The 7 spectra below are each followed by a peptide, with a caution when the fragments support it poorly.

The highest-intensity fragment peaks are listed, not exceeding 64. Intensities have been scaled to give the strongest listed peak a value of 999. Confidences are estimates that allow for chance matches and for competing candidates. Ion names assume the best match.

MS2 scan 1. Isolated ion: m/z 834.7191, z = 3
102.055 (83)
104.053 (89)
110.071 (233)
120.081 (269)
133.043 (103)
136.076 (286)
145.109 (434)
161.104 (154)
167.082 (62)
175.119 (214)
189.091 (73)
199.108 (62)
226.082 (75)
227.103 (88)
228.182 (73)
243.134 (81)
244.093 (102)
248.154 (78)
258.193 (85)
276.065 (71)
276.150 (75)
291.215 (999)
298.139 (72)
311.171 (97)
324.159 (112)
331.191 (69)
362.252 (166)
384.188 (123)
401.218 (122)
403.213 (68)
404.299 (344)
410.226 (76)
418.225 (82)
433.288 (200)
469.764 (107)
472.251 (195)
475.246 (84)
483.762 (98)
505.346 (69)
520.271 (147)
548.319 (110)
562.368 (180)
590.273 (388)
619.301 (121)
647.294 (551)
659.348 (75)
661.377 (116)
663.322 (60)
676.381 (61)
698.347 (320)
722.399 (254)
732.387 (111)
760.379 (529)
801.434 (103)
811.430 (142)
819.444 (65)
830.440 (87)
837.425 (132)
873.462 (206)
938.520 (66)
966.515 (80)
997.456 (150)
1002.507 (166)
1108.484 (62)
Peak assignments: {"immonium E": 102.055, "immonium M": 104.053, "immonium C(cam)": 133.043, "cleaved tag": 145.109, "int. NE-H2O": 226.082, "int. LE": 243.134, "int. NE": 244.093, "b1+": 258.193, "int. C(cam)D": 276.065, "y1+": 291.215, "y2+": 404.299, "b2+": 418.225, "b3+": 475.246, "y3+": 505.346, "y4+": 562.368, "b4+": 590.273, "a5+": 619.301, "b5+": 647.294, "y5+": 722.399, "a6+": 732.387, "b6+": 760.379, "y6+": 837.425, "b7+": 873.462, "y7+": 997.456, "b8+": 1002.507, "y8-NH3+": 1108.484}
Possible sequences:
* (itraq4)-IC(cam)GN(deam)GILEMNEQC(cam)DC(cam)GTLK(itraq4) as its M+1 isotope (confidence 0.90)
Chemical formula: C95[13C]6H169N27[15N]2O36S4; Protein match: Disintegrin and metalloproteinase domain-containing protein 5 (Adam5, Q3TTE0)

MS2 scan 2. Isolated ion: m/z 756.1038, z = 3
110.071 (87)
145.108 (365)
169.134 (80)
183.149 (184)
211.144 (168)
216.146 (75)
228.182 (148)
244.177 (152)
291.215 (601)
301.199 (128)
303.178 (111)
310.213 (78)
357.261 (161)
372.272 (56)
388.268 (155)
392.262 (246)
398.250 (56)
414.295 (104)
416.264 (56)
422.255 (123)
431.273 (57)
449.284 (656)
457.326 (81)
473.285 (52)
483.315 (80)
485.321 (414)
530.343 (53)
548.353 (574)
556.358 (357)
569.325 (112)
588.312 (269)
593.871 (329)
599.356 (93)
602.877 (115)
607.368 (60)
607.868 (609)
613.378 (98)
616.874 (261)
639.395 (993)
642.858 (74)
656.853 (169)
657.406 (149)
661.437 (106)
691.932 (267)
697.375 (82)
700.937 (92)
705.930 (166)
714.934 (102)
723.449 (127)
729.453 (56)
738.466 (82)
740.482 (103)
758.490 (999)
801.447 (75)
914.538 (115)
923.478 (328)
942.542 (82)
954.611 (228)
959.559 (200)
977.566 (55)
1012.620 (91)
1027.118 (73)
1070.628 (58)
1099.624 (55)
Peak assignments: {"cleaved tag": 145.108, "int. PI-CO": 183.149, "int. PI": 211.144, "y1+": 291.215, "int. VPI": 310.213, "y2+": 392.262, "b2+": 414.295, "y3-H2O+": 431.273, "y3+": 449.284, "b3-H3PO4+": 483.315, "y4-H2O+": 530.343, "y4+": 548.353, "b8-H3PO4++": 607.868, "b8++": 656.853, "y5+": 661.437, "b10-H3PO4++": 705.930, "parent-H3PO4+++": 723.449, "y6-H2O+": 740.482, "y6+": 758.490, "y8+": 954.611}
Possible sequences:
* (itraq4)-LRS(ph)VSC(cam)LK(itraq4)PVPIVGTK(itraq4) (confidence 0.80)
* (itraq4)-LRSVS(ph)C(cam)LK(itraq4)PVPIVGTK(itraq4) (confidence 0.15)
The doubt is over which residue is modified.
Protein match: Saccharopine dehydrogenase-like oxidoreductase (Sccpdh, Q8R127)

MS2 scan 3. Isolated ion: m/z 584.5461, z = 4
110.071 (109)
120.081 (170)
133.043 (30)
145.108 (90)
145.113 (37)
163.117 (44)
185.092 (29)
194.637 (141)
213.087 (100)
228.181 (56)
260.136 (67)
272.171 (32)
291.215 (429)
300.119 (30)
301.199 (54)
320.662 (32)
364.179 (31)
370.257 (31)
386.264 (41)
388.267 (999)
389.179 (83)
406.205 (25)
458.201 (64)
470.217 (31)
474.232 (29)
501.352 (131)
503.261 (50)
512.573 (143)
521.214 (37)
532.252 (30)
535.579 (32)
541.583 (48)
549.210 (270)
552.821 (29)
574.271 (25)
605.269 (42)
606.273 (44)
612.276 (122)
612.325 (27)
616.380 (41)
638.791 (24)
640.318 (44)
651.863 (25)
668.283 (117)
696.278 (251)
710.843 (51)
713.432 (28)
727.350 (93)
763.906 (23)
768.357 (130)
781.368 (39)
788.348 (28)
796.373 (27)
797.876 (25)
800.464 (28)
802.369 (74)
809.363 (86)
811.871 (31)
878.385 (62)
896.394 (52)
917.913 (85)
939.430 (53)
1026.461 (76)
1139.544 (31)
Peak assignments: {"immonium H": 110.071, "immonium F": 120.081, "immonium C(cam)": 133.043, "cleaved tag": 145.108, "int. SP": 185.092, "y2++": 194.637, "int. PD": 213.087, "b1+": 260.136, "y1+": 291.215, "int. DSP": 300.119, "y2-H2O+": 370.257, "y2+": 388.267, "b2+": 389.179, "b9+++": 474.232, "y3+": 501.352, "int. K(itraq4)DD": 503.261, "b10+++": 512.573, "a3+": 521.214, "b11+++": 541.583, "b3+": 549.210, "b13+++": 612.276, "int. SHK(itraq4)D": 612.325, "y4+": 616.380, "int. HK(itraq4)DD": 640.318, "y9++": 651.863, "a4+": 668.283, "b4+": 696.278, "b9++": 710.843, "y5+": 713.432, "y11++": 763.906, "b10++": 768.357, "a5+": 781.368, "y6+": 800.464, "b5+": 809.363, "b11++": 811.871, "b6-H2O+": 878.385, "b6+": 896.394, "b13++": 917.913}
Possible sequences:
* (itraq4)-N(deam)EC(cam)FLSHK(itraq4)DDSPDLPK(itraq4) (confidence 0.99)
Chemical formula: C93[13C]9H159N24[15N]3O33S; Protein match: Albumin (ALB, P02769)

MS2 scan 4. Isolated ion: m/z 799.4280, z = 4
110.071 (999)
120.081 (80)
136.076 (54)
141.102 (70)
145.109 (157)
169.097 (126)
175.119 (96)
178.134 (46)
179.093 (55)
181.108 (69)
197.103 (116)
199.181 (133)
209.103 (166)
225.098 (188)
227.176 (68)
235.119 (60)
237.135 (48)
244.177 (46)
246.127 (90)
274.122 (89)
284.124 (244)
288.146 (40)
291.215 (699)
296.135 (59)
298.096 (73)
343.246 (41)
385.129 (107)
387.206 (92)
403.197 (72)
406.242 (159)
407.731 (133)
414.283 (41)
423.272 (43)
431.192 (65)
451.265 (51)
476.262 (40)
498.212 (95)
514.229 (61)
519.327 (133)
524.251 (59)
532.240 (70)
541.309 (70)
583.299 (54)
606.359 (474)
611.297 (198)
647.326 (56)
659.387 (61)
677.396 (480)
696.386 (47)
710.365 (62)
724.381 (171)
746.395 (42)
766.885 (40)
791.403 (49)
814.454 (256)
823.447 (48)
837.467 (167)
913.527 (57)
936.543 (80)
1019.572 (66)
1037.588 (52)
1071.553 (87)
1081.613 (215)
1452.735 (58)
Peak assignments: {"immonium H": 110.071, "immonium F": 120.081, "int. PA-CO": 141.102, "cleaved tag": 145.109, "int. PA": 169.097, "int. HA-CO": 181.108, "int. SH-CO": 197.103, "a2+": 199.181, "int. HA": 209.103, "int. SH": 225.098, "b2+": 227.176, "int. HP": 235.119, "int. VH": 237.135, "int. C(cam)L-CO": 246.127, "int. C(cam)L": 274.122, "int. PAD": 284.124, "y1+": 291.215, "int. ASH": 296.135, "int. HC(cam)": 298.096, "int. SHC(cam)": 385.129, "int. C(cam)LL": 387.206, "y2+": 406.242, "y6++": 407.731, "a4+": 423.272, "int. PADF": 431.192, "b4+": 451.265, "int. PAVHA": 476.262, "int. LSHC(cam)": 498.212, "y3+": 519.327, "int. PADFT": 532.240, "y9++": 541.309, "a5+": 583.299, "y4+": 606.359, "b5+": 611.297, "y5-H2O+": 659.387, "y5+": 677.396, "a6+": 696.386, "b6+": 724.381, "y6+": 814.454, "b7+": 837.467, "y7+": 913.527, "b8+": 936.543, "b9-H2O+": 1019.572, "b9+": 1037.588, "y9+": 1081.613, "b27++": 1452.735}
Possible sequences:
* LLSHC(cam)LLVTLASHHPADFTPAVHASLDK(itraq4) (confidence 0.99)
Chemical formula: C141[13C]3H228N39[15N]O40S

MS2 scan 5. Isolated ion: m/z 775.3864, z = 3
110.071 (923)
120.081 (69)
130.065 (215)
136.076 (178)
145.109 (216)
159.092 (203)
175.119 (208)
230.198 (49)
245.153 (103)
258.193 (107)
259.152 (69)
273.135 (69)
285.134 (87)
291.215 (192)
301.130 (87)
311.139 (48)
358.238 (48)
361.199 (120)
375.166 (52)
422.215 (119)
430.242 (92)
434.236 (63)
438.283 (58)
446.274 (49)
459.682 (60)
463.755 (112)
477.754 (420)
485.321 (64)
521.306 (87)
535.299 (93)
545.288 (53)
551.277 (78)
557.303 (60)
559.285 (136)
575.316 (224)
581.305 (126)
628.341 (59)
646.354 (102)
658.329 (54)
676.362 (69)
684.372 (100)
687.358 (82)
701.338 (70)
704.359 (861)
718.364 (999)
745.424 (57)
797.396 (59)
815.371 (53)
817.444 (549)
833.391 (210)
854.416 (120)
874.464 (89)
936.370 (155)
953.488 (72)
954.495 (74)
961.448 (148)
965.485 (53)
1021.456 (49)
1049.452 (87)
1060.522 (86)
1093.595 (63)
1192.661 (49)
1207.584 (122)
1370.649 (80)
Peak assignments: {"immonium H": 110.071, "immonium F": 120.081, "immonium Y": 136.076, "cleaved tag": 145.109, "y1+": 175.119, "a1+": 230.198, "b1+": 258.193, "int. HY-CO": 273.135, "int. HF": 285.134, "int. HY": 301.130, "int. YF": 311.139, "y4+": 434.236, "b3+": 446.274, "b7++": 477.754, "b4-H2O+": 557.303, "b8++": 559.285, "b4+": 575.316, "y5+": 581.305, "a5+": 676.362, "y6-NH3+": 701.338, "b5+": 704.359, "y6+": 718.364, "b6+": 817.444, "y7+": 833.391, "b7+": 954.495, "y8+": 961.448, "y9+": 1060.522, "y10+": 1207.584, "y11+": 1370.649}
Possible sequences:
* (itraq4)-ITSEELHYFVQN(deam)HFTSAR (confidence 0.99)
Chemical formula: C102[13C]3H154N27[15N]O32; Protein match: Cytochrome b-c1 complex subunit 2, mitochondrial (Uqcrc2, Q9DB77)

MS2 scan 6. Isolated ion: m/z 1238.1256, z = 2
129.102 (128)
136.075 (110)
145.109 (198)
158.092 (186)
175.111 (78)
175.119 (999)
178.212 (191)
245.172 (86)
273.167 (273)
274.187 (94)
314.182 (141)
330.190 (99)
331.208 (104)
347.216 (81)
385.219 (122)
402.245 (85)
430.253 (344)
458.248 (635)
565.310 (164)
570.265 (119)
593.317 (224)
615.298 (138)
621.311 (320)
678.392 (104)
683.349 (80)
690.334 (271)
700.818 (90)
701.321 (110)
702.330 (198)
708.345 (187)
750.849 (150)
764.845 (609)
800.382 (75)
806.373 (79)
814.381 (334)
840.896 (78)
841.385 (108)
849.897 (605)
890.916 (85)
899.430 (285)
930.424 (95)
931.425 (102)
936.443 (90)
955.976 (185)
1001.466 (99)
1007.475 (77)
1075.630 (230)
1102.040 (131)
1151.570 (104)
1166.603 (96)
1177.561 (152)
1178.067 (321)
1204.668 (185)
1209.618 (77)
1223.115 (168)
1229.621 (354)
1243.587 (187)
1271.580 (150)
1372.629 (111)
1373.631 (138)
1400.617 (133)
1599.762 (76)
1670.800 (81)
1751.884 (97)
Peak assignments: {"immonium Y": 136.075, "cleaved tag": 145.109, "y1-NH3+": 158.092, "y1+": 175.119, "a1+": 245.172, "b1+": 273.167, "y2+": 274.187, "y3-NH3+": 314.182, "b2+": 330.190, "y3+": 331.208, "y4-NH3+": 385.219, "y4+": 402.245, "a3+": 430.253, "b3+": 458.248, "y5+": 565.310, "a4+": 593.317, "b4+": 621.311, "y6+": 678.392, "b5-H2O+": 690.334, "b5+": 708.345, "b7+": 936.443, "b8+": 1007.475, "y10+": 1075.630, "y20++": 1102.040, "y11+": 1204.668, "parent-NH3++": 1229.621, "a10+": 1243.587, "b10+": 1271.580, "a11+": 1372.629, "a11+ M+1": 1373.631, "b11+": 1400.617}
Possible sequences:
* (itraq4)-QGQYSPMAIEEQVAVIYAGVR with a sodium ion in place of a proton (+21.982 Da); the site is not settled (confidence 0.90)
Protein match: ATP synthase F(1) complex subunit alpha, mitochondrial (Atp5f1a, Q03265)

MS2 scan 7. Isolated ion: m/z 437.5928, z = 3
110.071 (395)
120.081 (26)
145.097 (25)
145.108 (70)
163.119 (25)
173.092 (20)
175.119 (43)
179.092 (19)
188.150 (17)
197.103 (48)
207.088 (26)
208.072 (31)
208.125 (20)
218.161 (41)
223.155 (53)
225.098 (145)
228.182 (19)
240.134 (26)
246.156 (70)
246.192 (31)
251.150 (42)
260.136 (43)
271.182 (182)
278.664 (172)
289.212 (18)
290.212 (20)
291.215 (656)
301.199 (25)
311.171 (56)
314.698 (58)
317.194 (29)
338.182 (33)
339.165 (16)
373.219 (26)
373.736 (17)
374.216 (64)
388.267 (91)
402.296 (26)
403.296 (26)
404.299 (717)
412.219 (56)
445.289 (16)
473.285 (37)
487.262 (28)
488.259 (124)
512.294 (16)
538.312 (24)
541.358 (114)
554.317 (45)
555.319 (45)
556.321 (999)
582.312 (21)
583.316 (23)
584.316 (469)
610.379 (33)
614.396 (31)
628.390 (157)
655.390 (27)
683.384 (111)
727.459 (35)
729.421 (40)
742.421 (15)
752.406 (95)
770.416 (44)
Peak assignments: {"immonium H": 110.071, "cleaved tag": 145.108, "int. SH-CO": 197.103, "int. SH-H2O": 207.088, "a1+": 218.161, "int. HL-CO": 223.155, "int. SH": 225.098, "b1+": 246.156, "int. HL": 251.150, "y3++": 271.182, "y1+": 291.215, "y4++": 314.698, "b2+": 317.194, "int. SHL": 338.182, "int. AD(-h2o)GI": 339.165, "y2+": 404.299, "y3+": 541.358, "a5+": 556.321, "b5+": 584.316, "y4-H2O+": 610.379, "y4+": 628.390, "a6+": 655.390, "b6+": 683.384, "y5+": 727.459, "a7+": 742.421, "b7-H2O+": 752.406, "b7+": 770.416}
Possible sequences:
* (itraq4)-TAD(-h2o)GIVSHLK(itraq4) (confidence 0.85)
* none of these (confidence 0.15)
Chemical formula: C53[13C]6H99N15[15N]2O16; Protein match: Protein disulfide-isomerase A3 (Pdia3, P27773)

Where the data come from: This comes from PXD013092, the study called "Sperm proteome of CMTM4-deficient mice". Material from Mus musculus was analysed. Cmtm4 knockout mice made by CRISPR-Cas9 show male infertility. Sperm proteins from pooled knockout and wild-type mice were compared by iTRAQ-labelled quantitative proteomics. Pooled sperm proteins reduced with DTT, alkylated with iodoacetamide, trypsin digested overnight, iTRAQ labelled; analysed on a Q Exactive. Sample conditions: material: sperm; itraq mix: Cmtm4 knockout and wild type. The proteins were cleaved with trypsin. What were the spectra measured on? Q Exactive.